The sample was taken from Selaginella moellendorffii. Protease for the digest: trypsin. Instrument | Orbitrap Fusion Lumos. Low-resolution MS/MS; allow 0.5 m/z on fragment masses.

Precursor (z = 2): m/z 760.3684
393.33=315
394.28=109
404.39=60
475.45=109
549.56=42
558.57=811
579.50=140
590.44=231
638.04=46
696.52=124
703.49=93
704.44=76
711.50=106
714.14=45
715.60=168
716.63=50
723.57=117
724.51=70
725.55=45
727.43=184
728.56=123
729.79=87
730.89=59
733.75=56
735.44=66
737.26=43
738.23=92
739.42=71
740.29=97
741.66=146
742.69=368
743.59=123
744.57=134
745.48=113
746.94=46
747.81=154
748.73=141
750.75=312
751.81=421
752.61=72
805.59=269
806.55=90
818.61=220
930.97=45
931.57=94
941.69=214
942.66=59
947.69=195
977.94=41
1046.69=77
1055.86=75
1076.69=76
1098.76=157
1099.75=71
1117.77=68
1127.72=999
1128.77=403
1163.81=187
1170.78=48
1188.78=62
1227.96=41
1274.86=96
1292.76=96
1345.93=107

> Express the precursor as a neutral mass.
1518.722 Da, where the mass equals 2 times (m/z − 1.00728).

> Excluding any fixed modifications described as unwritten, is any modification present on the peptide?
The answer is no.

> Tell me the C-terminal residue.
R (arginine).

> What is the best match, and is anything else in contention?
FQEPGRPEADFAR, 0.98

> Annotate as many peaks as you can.
1127.72 (b10), 558.57 (y10²⁺), 751.81 (precursor-H2O²⁺), 1128.77 (b10 iso1), 393.33 (y3), 805.59 (y7), 941.69 (b8), 715.60 (b6), 1098.76 (y10-NH3), 579.50 (y5), 394.28 (y3 iso1), 1345.93 (b12), 1274.86 (b11), 806.55 (y7 iso1), 942.66 (b8 iso1), 716.63 (b6 iso1), 549.56 (y10-H2O²⁺)